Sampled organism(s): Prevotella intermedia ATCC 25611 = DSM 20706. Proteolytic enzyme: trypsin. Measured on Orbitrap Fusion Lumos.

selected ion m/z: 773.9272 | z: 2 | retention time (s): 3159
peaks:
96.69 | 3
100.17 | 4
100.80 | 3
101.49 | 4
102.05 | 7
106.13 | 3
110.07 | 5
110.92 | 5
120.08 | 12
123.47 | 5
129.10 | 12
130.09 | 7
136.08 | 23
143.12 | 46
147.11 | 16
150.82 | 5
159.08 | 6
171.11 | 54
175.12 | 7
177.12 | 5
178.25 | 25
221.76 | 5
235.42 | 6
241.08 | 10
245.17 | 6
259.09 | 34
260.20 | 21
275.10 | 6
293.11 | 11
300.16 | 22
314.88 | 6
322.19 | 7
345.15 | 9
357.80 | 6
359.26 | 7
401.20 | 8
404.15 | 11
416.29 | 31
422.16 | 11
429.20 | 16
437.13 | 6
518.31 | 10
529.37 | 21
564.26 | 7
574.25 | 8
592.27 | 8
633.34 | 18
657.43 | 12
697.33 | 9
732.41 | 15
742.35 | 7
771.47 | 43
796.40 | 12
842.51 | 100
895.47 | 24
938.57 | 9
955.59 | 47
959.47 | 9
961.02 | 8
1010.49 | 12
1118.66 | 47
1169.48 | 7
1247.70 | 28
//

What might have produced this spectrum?
GLEEYLANQLGVLK
Reliability: 0.99

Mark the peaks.
102.05: Imm-E; 129.10: y1-H2O; 130.09: y1-NH3; 136.08: Imm-Y; 143.12: a2; 147.11: y1; 171.11: b2; 241.08: int. EE-H2O; 259.09: int. EE; 260.20: y2; 275.10: int. EY-H2O; 293.11: int. EY; 300.16: b3; 359.26: y3; 401.20: a4; 404.15: int. EEY-H2O; 416.29: y4; 422.16: int. EEY; 429.20: b4; 529.37: y5; 564.26: a5; 574.25: b5-H2O; 592.27: b5; 657.43: y6; 771.47: y7; 842.51: y8; 938.57: y9-NH3; 955.59: y9; 1118.66: y10; 1247.70: y11

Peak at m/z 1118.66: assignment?
The identity of the m/z 1118.66 peak is y10: the last 10 residues (YLANQLGVLK), charge 1+.

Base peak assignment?
mz=842.51; ion=y8; description=the last 8 residues (ANQLGVLK), charge 1+

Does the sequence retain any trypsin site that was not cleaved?
None.